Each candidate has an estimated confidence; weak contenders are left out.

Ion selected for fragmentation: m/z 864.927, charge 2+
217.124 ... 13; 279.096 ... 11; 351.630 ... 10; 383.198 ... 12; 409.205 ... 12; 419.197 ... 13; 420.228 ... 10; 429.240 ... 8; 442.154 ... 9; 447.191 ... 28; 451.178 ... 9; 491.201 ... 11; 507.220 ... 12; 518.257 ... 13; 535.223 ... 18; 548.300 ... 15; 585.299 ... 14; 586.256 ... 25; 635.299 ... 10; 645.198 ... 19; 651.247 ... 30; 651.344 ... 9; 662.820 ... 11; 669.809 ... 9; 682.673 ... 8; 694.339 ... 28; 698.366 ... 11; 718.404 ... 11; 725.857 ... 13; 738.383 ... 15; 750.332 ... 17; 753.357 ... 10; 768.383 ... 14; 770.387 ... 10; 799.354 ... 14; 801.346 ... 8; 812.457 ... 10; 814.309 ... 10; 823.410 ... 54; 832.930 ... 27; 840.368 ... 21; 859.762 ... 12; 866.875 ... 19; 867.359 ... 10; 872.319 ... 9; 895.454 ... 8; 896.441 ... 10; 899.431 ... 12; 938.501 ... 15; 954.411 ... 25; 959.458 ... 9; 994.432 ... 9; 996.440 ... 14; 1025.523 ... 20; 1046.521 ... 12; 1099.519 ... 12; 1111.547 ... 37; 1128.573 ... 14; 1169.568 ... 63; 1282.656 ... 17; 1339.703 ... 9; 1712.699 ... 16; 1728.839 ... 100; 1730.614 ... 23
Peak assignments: y5 at 651.344, y6 +S at 738.383, y8 +SI at 938.501, y9 +S at 1025.523, y11 +GS at 1169.568, y11 2+ at 585.299, y12 +L at 1282.656, b4 at 447.191, y3-H2O at 419.197, y14-H2O 2+ at 725.857, p-CH4SO 2+ at 832.930, p at 1728.839
Putative peptide: M(+15.99)IGELGSSSISTLDFR
Assignment confidence: 90%
Chemical formula: C73H121N19O27S
Precursor neutral mass: 1727.839 Da
Stretches of unproven order: M1-E4, G6-S7, S9-I10, T12-R16

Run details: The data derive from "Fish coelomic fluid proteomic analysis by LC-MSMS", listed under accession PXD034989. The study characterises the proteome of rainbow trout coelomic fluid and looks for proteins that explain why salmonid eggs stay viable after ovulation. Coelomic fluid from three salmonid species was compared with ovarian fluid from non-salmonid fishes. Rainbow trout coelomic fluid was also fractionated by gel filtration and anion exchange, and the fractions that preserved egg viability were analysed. The digestion used trypsin. The instrument in this experiment was timsTOF Pro.